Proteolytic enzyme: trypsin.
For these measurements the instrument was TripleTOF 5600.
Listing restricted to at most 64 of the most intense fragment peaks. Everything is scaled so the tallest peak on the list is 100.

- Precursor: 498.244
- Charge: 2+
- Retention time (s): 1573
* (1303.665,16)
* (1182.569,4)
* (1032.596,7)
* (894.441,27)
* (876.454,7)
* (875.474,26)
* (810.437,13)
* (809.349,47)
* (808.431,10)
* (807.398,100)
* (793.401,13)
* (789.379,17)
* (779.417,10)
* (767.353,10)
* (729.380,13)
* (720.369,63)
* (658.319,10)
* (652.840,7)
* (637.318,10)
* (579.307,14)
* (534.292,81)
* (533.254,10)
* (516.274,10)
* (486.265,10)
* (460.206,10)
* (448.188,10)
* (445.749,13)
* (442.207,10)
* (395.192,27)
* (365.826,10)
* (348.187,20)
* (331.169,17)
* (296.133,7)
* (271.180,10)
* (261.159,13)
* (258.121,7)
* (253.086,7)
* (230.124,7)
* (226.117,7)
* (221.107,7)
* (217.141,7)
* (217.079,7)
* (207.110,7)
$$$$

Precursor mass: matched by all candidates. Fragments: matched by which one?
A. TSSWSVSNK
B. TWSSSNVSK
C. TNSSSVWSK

A; TSSWSVSNK.

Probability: 0.99
Peak identities: {"261.159": "y2", "348.187": "y3", "395.192": "y7-H2O++", "516.274": "y5-H2O", "534.292": "y5", "720.369": "y6", "789.379": "y7-H2O", "807.398": "y7", "894.441": "y8"}